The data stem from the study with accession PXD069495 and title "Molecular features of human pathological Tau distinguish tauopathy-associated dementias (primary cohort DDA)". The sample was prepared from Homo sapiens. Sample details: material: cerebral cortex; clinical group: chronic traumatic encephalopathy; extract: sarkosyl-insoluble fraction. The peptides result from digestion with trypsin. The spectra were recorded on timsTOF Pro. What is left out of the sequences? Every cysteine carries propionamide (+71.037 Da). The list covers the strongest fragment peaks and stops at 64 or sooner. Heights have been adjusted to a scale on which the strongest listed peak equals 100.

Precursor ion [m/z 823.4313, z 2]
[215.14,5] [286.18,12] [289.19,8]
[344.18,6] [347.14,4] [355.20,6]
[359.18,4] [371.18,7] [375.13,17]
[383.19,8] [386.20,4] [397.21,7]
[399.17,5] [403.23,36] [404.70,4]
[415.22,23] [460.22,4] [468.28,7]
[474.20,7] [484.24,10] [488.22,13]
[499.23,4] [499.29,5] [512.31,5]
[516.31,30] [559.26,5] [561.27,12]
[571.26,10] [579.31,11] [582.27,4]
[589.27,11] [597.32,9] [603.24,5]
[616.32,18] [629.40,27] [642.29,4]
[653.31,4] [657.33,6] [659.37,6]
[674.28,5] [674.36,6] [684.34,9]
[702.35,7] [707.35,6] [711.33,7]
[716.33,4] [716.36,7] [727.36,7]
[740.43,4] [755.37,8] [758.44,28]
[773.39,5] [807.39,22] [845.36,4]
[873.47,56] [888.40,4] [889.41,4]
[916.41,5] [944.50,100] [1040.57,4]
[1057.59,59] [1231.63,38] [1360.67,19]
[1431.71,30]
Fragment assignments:
y3 289.19
y4 403.23
y5 516.31
y6 629.40
y7 758.44
y8 873.47
y9 944.50
y10 1057.59
y11 1231.63
y11^2+ 616.32
y12 1360.67
y13 1431.71
y13^2+ 716.36
b2 215.14
b3 286.18
b4 415.22
b5 589.27
b6 702.35
b7 773.39
b8 888.40
y4-17 386.20
y5-17 499.29
y7-18 740.43
y10-17 1040.57
y13-18^2+ 707.35
b4-18 397.21
b5-18 571.26
b6-18 684.34
b7-18 755.37
a5 561.27
a6 674.36
int. CLA 359.18
int. AEC 375.13
int. CLAD 474.20
int. IAEC 488.22
Best candidate: TIAECLADELINAAK
Confidence: firm, 99%
Alternative assignments: nothing close
Molecular formula: C70H120N18O25S
Error: +5.3 ppm
Backbone bonds with an ion: 11 of 14
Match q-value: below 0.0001
From protein: Small ribosomal subunit protein uS7 (RPS5, P46782)
Position in protein: 168-182
Measured neutral mass: 1644.848 Da
Another precursor seems to contribute: VLDALFPCVQGGTTAIPGAFGCGK, charge 3, m/z 822.09; its peaks: y5 582.27, y6 653.31, b6 659.37, y8 807.39